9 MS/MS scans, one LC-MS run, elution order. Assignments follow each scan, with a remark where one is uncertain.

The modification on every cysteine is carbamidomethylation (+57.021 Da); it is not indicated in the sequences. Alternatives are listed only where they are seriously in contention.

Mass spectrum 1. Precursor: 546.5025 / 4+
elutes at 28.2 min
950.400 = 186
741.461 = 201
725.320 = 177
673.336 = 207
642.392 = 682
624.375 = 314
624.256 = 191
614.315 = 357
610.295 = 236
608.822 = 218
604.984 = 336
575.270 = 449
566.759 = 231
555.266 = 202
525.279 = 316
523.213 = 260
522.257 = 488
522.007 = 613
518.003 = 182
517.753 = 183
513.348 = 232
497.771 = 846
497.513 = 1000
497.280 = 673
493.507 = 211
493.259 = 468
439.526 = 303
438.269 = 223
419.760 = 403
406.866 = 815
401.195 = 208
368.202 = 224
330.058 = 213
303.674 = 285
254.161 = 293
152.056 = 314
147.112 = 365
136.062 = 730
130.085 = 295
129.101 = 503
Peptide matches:
- RPNKQEES(ph)ES(ph)PVERPLK (90%)
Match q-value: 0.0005 | Protein match: SRSF protein kinase 1 (SRPK1, Q96SB4)
Interpreted peaks: 147.11 -> y1 +K, 513.35 -> y4 +RPL, 642.39 -> y5 +E, 741.46 -> y6 +V, 419.76 -> y7^2 +P, 254.16 -> b2 +RP, 368.20 -> b3 +N, 129.10 -> y1-18, 130.09 -> y1-17, 303.67 -> b5-18^2, 624.26 -> b10-98^2, 522.01 -> prec-98^4, 522.26 -> prec-98^4 iso1

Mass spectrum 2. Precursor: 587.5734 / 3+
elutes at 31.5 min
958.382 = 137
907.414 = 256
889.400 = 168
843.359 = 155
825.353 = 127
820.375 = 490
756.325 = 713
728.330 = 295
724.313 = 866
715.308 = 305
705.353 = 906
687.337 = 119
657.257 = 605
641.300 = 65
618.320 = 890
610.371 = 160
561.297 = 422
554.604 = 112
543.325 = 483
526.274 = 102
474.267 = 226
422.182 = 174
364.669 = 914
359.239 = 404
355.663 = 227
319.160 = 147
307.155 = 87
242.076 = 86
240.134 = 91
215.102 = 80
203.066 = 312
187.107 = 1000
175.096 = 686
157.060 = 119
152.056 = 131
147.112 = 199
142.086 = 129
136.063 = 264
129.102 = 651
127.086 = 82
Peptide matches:
- DSGRGDS(ph)VSDSGSDALR (85%)
- DS(ph)GRGDSVSDSGSDALR (10%)
Positional isomers that this scan does not fully resolve.
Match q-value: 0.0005 | Protein match: Programmed cell death protein 4 (PDCD4, Q53EL6)
Interpreted peaks under the best match: 359.24 -> y3 +ALR, 474.27 -> y4 +D, 561.30 -> y5 +S, 618.32 -> y6 +G, 705.35 -> y7 +S, 820.38 -> y8 +D, 907.41 -> y9 +S, 203.07 -> b2 +DS, 687.34 -> y7-18, 889.40 -> y9-18, 242.08 -> b3-18, 657.26 -> b7-98, 756.33 -> b8-98, 843.36 -> b9-98, 422.18 -> b9-98^2, 958.38 -> b10-98, 187.11 -> int VS

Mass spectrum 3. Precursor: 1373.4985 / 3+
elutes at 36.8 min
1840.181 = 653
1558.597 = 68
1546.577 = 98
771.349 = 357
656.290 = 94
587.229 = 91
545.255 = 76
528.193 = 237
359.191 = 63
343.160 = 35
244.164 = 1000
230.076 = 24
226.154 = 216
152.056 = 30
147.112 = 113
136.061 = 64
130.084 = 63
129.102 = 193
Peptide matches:
- LGGDEDGYEEEEDENSRQS(ph)EDDDS(ph)ETEKPEADDPK (10%)
- LGGDEDGYEEEEDENS(ph)RQSEDDDS(ph)ETEKPEADDPK (10%)
- LGGDEDGYEEEEDENS(ph)RQS(ph)EDDDSETEKPEADDPK (10%)
- LGGDEDGYEEEEDENSRQS(ph)EDDDSET(ph)EKPEADDPK (5%)
Positional isomers that this scan does not fully resolve.
Interpreted peaks under the best match: 147.11 -> y1 +K, 244.16 -> y2 +P, 359.19 -> y3 +D, 545.26 -> y5 +AD, 771.35 -> y7 +PE, 343.16 -> b4, 587.23 -> b6 +ED, 129.10 -> y1-18, 130.08 -> y1-17, 226.15 -> y2-18, 656.29 -> y6-18, 230.08 -> int GGD, 528.19 -> int PEADD

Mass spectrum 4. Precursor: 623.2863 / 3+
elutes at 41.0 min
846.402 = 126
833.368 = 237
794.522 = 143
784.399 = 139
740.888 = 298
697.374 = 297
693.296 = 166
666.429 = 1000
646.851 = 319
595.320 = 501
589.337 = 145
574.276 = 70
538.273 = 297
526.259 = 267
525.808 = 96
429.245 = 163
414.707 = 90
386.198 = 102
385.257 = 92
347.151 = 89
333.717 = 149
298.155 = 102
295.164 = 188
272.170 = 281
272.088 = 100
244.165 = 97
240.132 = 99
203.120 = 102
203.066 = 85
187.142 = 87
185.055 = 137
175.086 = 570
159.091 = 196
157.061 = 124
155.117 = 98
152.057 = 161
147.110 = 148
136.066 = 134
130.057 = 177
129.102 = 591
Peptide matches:
- DSSSTDS(ph)ANEKPALIPR (99%)
Protein match: SPATS2-like protein (SPATS2L, Q9NUQ6)
Interpreted peaks: 272.17 -> y2 +PR, 385.26 -> y3 +I, 666.43 -> y6 +PAL, 333.72 -> y6^2, 794.52 -> y7 +K, 203.07 -> b2 +DS, 589.34 -> y11-98^2, 646.85 -> y12-98^2, 697.37 -> y13-98^2, 740.89 -> y14-98^2, 784.40 -> y15-98^2, 185.06 -> b2-18, 272.09 -> b3-18

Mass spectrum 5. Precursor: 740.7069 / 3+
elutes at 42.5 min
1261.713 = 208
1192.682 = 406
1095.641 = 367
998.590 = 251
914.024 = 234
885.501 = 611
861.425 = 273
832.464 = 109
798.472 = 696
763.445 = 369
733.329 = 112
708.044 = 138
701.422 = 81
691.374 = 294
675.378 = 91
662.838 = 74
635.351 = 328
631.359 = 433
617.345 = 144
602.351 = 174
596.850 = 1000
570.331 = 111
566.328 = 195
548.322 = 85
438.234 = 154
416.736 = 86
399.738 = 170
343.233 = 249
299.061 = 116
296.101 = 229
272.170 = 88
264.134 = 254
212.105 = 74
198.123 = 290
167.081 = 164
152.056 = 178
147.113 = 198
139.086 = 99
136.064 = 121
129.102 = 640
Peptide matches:
- KS(ph)PSGPVKS(ph)PPLSPVGTTPVK (98%)
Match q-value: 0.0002 | Protein match: Ashwin (C2orf49, Q9BVC5)
Interpreted peaks: 147.11 -> y1 +K, 343.23 -> y3 +PV, 602.35 -> y6 +GTT, 701.42 -> y7 +V, 798.47 -> y8 +P, 399.74 -> y8^2, 885.50 -> y9 +S, 998.59 -> y10 +L, 1095.64 -> y11 +P, 548.32 -> y11^2, 1192.68 -> y12 +P, 596.85 -> y12^2, 296.10 -> b2 +KS(ph), 733.33 -> b7, 861.43 -> b8 +K, 129.10 -> y1-18, 1261.71 -> y13-98, 631.36 -> y13-98^2, 914.02 -> y19-98^2, 198.12 -> b2-98, 635.35 -> b7-98, 763.45 -> b8-98, 662.84 -> b13-98^2, 708.04 -> prec-98^3, 438.23 -> int PSGPV, 566.33 -> int PSGPVK

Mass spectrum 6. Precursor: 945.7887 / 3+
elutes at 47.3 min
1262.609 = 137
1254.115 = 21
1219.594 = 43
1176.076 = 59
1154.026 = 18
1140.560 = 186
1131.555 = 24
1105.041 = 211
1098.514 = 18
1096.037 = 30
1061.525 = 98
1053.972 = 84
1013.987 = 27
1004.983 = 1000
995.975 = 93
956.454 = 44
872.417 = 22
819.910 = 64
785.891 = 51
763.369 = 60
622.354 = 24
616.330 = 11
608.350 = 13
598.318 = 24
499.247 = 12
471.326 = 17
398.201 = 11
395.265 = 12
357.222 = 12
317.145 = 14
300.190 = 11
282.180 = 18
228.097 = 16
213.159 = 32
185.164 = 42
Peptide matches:
- VLSSAASLPGSELPSSRPEGSQGGELS(ph)R (75%)
- VLSSAASLPGSELPSSRPEGS(ph)QGGELSR (10%)
Positional isomers that this scan does not fully resolve.
Protein match: Protein transport protein Sec16A (SEC16A, O15027)
Interpreted peaks under the best match: 1053.97 -> y20^2, 1154.03 -> y22^2 +SL, 213.16 -> b2 +VL, 300.19 -> b3 +S, 616.33 -> b7, 357.22 -> y3-98, 872.42 -> y9-98, 1098.51 -> y11-98, 763.37 -> y15-98^2, 819.91 -> y16-98^2, 956.45 -> y19-98^2, 1004.98 -> y20-98^2, 1061.53 -> y21-98^2, 1105.04 -> y22-98^2, 1140.56 -> y23-98^2, 1176.08 -> y24-98^2, 1219.59 -> y25-98^2, 282.18 -> b3-18, 598.32 -> b7-18, 185.16 -> a2, 317.15 -> int SSAA

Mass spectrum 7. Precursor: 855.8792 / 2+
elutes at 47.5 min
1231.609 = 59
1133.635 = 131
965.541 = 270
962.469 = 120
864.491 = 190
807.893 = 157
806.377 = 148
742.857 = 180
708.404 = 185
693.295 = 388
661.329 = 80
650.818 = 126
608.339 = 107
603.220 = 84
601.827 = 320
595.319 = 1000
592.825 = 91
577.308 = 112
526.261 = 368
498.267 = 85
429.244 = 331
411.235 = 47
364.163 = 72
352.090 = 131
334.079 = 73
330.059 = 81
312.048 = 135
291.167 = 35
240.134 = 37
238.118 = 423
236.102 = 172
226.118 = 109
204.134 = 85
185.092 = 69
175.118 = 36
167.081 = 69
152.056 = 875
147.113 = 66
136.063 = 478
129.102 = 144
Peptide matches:
- GAPSS(ph)PATGVLPS(ph)PQGK (95%)
Protein match: Nucleoporin NUP188 (NUP188, Q5SRE5)
Interpreted peaks: 147.11 -> y1 +K, 204.13 -> y2 +G, 429.24 -> y4 +PQ, 693.30 -> y6 +PS(ph), 806.38 -> y7 +L, 962.47 -> y9 +GV, 1231.61 -> y12 +PAT, 226.12 -> b3 +GAP, 129.10 -> y1-18, 411.24 -> y4-18, 498.27 -> y5-98, 595.32 -> y6-98, 708.40 -> y7-98, 864.49 -> y9-98, 965.54 -> y10-98, 1133.64 -> y12-98, 650.82 -> y13-98^2, 742.86 -> y15-98^2, 167.08 -> int PS-18, 185.09 -> int PS, 334.08 -> int PSS(ph)-18, 352.09 -> int PSS(ph)

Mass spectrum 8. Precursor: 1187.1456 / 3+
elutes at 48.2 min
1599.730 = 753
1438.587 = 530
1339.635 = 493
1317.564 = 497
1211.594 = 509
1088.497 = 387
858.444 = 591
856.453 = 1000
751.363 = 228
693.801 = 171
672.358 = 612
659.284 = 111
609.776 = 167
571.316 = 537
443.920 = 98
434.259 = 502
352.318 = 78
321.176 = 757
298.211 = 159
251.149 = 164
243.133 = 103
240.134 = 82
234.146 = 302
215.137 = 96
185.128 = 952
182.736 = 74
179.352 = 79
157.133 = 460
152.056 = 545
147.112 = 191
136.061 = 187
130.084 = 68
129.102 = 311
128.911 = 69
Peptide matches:
- IALESEGRPEEQMESDNCS(ph)GGDDDWTHLSSK (90%)
- IALESEGRPEEQMES(ph)DNCSGGDDDWTHLSSK (10%)
Positional isomers that this scan does not fully resolve.
Protein match: Sequestosome-1 (SQSTM1, Q13501)
Interpreted peaks under the best match: 147.11 -> y1 +K, 234.15 -> y2 +S, 321.18 -> y3 +S, 434.26 -> y4 +L, 571.32 -> y5 +H, 672.36 -> y6 +T, 858.44 -> y7 +W, 1088.50 -> y9 +DD, 1317.56 -> y12 +GGD, 659.28 -> y12^2, 185.13 -> b2 +IA, 298.21 -> b3 +L, 856.45 -> b8, 1211.59 -> b11 +PEE, 1339.64 -> b12 +Q, 1599.73 -> b14 +ME, 129.10 -> y1-18, 130.08 -> y1-17, 693.80 -> y13-98^2, 157.13 -> a2, 215.14 -> int LE-28, 243.13 -> int LE, 251.15 -> int HL

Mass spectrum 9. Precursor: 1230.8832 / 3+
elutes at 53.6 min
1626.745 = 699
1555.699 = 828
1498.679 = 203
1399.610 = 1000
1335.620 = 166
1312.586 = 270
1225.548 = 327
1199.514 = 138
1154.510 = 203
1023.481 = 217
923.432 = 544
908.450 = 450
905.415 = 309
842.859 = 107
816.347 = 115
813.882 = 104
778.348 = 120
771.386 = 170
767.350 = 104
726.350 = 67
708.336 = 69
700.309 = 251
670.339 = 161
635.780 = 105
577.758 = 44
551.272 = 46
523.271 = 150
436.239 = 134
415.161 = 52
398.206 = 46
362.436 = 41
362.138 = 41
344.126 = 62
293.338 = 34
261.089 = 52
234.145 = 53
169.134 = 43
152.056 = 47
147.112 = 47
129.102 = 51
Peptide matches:
- EAGSGPARQS(ph)PVAMETASTGVAGVSSAMDHTFSTTSK (85%)
- EAGS(ph)GPARQSPVAMETASTGVAGVSSAMDHTFSTTSK (5%)
Positional isomers that this scan does not fully resolve.
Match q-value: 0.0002 | Protein match: Reticulon-1 (RTN1, Q16799)
Interpreted peaks under the best match: 147.11 -> y1 +K, 234.15 -> y2 +S, 436.24 -> y4 +TT, 523.27 -> y5 +S, 670.34 -> y6 +F, 771.39 -> y7 +T, 908.45 -> y8 +H, 1154.51 -> y10 +MD, 577.76 -> y10^2, 1225.55 -> y11 +A, 1312.59 -> y12 +S, 1399.61 -> y13 +S, 700.31 -> y13^2, 1498.68 -> y14 +V, 1555.70 -> y15 +G, 778.35 -> y15^2, 1626.75 -> y16 +A, 1335.62 -> y27^2, 726.35 -> b8, 129.10 -> y1-18, 708.34 -> b8-18, 923.43 -> b10-98, 1199.51 -> b12-18, 635.78 -> b13-18^2, 816.35 -> b16-18^2, 261.09 -> int ME, 344.13 -> int MET-18, 362.14 -> int MET

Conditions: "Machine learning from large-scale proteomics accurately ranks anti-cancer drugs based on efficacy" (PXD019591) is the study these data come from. Sampled organism(s): Homo sapiens. Proteomic and phosphoproteomic profiling of a panel of AML, esophageal and hepatocellular carcinoma cell lines, each grown in three independent cultures, to train a machine learning model that ranks anti-cancer drugs by efficacy. Runs are basal profiles without drug treatment. Urea lysis, trypsin digestion, Oasis HLB desalting, TiO2 phosphopeptide enrichment; LC-MS/MS on Dionex UltiMate 3000 with Q Exactive Plus, 60 min gradient, data-dependent HCD acquisition. Sample details: material: cancer cell line. Protease: trypsin. Note that the instrument was Q Exactive Plus.